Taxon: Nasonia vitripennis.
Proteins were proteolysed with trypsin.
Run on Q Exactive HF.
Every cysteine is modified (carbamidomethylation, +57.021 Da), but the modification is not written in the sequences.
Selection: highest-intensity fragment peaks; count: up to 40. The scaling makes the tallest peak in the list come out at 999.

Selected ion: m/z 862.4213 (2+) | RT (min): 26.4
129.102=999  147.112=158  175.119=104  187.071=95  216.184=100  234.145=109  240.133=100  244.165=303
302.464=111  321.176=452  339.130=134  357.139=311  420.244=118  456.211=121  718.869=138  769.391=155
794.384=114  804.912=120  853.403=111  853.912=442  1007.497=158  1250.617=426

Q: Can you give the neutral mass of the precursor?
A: That works out to 1722.828 Da: (m/z − 1.00728) × 2.

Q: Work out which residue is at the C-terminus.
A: K, that is, lysine.

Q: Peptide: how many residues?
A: Number of residues: 17.

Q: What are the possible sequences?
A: DATSVDKNVESSAVSSK
Conf.: 99%

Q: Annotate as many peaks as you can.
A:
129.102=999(y1-H2O+)  147.112=158(y1+)  175.119=104(?)  187.071=95(b2+)  216.184=100(?)  234.145=109(y2+)  240.133=100(?)  244.165=303(?)
302.464=111(?)  321.176=452(y3+)  339.130=134(?)  357.139=311(b4-H2O+)  420.244=118(y4+)  456.211=121(b5-H2O+)  718.869=138(y14++)  769.391=155(y15++)
794.384=114(y8+)  804.912=120(y16++)  853.403=111(prec-H2O++)  853.912=442(prec-NH3++)  1007.497=158(y10+)  1250.617=426(y12+)

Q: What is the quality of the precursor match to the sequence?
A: Taking 862.4209 as the calculated m/z, the error equals +0.5 ppm.

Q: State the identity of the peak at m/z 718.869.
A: The ion observed at m/z 718.869 is y14++. It represents the last 14 residues (SVDKNVESSAVSSK), charge 2+.